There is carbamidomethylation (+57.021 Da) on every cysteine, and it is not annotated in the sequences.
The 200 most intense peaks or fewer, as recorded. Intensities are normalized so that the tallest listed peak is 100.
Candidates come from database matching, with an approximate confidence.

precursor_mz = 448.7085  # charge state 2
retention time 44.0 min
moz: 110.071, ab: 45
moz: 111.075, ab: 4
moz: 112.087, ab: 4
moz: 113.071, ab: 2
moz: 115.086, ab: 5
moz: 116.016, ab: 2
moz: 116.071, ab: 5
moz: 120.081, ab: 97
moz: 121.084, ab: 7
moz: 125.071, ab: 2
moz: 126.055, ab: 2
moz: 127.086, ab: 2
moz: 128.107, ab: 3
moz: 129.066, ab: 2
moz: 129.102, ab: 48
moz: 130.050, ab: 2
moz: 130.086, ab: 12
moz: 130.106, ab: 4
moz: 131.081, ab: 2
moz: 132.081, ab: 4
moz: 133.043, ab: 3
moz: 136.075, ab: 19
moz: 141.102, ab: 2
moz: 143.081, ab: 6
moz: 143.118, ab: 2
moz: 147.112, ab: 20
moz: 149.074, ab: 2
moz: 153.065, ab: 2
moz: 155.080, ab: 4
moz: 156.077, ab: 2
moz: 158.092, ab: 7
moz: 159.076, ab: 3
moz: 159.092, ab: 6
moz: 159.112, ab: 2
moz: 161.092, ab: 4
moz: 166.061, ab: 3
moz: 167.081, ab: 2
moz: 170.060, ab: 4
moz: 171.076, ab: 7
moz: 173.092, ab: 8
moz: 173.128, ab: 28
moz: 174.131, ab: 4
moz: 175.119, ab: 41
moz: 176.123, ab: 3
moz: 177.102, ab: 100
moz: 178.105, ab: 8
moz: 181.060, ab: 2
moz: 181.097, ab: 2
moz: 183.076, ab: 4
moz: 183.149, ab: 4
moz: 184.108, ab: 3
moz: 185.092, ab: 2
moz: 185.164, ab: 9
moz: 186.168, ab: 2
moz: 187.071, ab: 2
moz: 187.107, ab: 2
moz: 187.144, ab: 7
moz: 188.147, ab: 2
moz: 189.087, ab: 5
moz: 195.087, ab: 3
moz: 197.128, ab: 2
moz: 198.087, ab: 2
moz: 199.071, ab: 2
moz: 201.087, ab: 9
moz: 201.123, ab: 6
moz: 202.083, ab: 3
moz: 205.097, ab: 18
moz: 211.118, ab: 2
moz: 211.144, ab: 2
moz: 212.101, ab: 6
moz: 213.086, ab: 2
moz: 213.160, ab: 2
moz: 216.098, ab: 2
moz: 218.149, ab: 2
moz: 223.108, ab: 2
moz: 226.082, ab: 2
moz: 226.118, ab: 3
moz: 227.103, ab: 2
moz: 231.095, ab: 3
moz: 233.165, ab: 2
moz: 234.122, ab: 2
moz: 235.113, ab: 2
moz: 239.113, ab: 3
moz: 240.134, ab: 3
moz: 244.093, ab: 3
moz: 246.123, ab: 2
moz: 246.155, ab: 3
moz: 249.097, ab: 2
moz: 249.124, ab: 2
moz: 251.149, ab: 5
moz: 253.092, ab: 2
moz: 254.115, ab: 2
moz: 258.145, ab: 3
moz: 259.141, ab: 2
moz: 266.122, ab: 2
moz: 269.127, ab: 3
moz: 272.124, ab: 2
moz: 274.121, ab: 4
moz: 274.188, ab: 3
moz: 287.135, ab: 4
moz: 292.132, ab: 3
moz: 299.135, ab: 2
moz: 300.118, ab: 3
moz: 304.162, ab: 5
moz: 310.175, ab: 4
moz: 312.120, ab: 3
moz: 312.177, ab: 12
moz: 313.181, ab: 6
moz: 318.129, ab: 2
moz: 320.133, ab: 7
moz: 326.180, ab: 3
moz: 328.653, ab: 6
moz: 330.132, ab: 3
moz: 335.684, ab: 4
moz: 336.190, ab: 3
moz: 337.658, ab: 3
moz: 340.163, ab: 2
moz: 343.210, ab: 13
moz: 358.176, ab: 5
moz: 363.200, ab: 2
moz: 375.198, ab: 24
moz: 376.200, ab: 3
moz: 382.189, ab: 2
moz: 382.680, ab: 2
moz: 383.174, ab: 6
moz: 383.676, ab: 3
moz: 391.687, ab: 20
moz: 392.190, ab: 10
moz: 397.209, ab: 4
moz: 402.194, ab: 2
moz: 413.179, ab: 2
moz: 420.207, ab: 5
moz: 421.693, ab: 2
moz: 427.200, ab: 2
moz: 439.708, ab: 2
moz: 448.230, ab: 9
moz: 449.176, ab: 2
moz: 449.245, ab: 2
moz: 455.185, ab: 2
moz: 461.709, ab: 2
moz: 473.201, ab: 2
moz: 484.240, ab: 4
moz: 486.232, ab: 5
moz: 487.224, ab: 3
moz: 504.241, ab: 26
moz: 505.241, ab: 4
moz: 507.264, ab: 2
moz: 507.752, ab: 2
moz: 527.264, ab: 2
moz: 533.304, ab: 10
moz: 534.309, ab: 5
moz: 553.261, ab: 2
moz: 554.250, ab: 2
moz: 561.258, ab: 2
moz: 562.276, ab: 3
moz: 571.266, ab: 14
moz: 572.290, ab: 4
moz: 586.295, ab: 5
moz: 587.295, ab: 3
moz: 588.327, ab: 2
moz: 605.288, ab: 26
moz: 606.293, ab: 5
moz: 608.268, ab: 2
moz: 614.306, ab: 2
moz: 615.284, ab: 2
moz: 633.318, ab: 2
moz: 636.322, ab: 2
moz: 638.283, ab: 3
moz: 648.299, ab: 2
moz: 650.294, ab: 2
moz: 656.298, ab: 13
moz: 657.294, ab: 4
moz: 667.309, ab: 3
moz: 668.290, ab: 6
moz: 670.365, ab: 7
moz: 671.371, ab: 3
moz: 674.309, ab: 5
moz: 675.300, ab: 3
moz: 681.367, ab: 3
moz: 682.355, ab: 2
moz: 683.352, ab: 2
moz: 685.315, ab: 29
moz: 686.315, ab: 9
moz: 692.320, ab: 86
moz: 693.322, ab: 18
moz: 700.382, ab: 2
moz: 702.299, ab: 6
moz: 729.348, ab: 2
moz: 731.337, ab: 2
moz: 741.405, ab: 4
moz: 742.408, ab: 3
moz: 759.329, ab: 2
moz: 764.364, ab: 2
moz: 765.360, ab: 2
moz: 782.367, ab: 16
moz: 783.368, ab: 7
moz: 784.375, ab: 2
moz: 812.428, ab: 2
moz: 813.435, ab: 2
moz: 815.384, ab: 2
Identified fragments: 175.119: y1, 304.162: y2, 375.198: y3, 504.241: y4, 605.288: y5, 692.320: y6, 205.097: b2, 292.132: b3, 158.092: y1-NH3, 287.135: y2-NH3, 358.176: y3-NH3, 486.232: y4-H2O, 674.309: y6-H2O, 675.300: y6-NH3, 337.658: y6-H2O++, 274.121: b3-H2O, 177.102: a2, 439.708: prec-H2O++, 161.092: int ST-CO, 171.076: int ST-H2O, 173.092: int EA-CO, 183.076: int EA-H2O, 189.087: int ST, 201.087: int EA, 213.086: int TE-H2O, 231.095: int TE, 300.118: int STE-H2O, 312.120: int EAE-H2O, 318.129: int STE, 330.132: int EAE, 112.087: immonium R-NH3, 120.081: immonium F, 121.084: immonium F 13C, 176.123: y1 13C, 178.105: a2 13C, 376.200: y3 13C, 505.241: y4 13C, 606.293: y5 13C, 693.322: y6 13C
Best match: GFSTEAER
Confidence: 0.99
Mods: none
Theoretical neutral mass: 895.4036 Da
Error: -1.2 ppm
Share of listed intensity explained: 44%
Backbone bonds with an ion: 6 of 7
From protein: Tetratricopeptide repeat protein 27 (Ttc27, Q8CD92)
Organism: Mus musculus

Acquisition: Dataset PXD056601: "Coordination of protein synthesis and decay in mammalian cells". The biological source of the sample is Mus musculus. The proteins were cleaved with trypsin. Run on Orbitrap Exploris 480, fragmented with HCD.